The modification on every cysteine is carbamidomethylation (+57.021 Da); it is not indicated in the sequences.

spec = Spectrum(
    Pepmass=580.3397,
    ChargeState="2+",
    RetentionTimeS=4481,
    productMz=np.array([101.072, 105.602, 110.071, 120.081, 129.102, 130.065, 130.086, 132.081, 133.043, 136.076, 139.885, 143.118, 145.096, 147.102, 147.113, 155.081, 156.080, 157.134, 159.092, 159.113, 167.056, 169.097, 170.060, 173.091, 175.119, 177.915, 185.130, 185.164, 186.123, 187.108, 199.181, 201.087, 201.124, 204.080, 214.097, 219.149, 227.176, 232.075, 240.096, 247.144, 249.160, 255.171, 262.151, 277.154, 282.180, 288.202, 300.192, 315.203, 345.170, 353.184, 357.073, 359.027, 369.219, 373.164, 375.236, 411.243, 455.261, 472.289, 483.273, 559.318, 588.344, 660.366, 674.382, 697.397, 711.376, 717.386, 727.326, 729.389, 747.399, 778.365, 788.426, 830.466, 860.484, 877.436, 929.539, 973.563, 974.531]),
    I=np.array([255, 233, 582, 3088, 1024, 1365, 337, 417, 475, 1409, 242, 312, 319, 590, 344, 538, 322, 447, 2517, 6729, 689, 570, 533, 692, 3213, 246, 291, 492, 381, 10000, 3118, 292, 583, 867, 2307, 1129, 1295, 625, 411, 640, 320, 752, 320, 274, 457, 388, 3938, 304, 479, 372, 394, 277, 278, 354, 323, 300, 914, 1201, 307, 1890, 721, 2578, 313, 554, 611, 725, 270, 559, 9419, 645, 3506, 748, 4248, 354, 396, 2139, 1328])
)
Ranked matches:
1. SVLLSTSPSLR 99%
Molecular formula: C50H90N14O17
Mass error: +3.5 ppm
Share of listed intensity explained: 58%
Order not shown by the fragments: S1-V2
Ions assigned:
- y_1, 175.119
- y_2, 288.202
- y_3, 375.236
- y_4, 472.289
- y_5, 559.318
- y_6, 660.366
- y_7, 747.399
- y_8, 860.484
- y_9, 973.563
- b_2, 187.108
- b_3, 300.192
- y_4-NH3, 455.261
- y_7-H2O, 729.389
- b_2-H2O, 169.097
- b_3-H2O, 282.180
- a_2, 159.113
- int. LL-CO, 199.181
- int. LS, 201.124
- int. LL, 227.176

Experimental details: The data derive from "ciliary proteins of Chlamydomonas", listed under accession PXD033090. Sample source (organism): Chlamydomonas reinhardtii. Experimental condition: strain: 21gr (CC-1690, mt+); genotype: wild type; material: cilia. Digestion: trypsin. Recorded with HCD fragmentation (instrument: Q Exactive HF).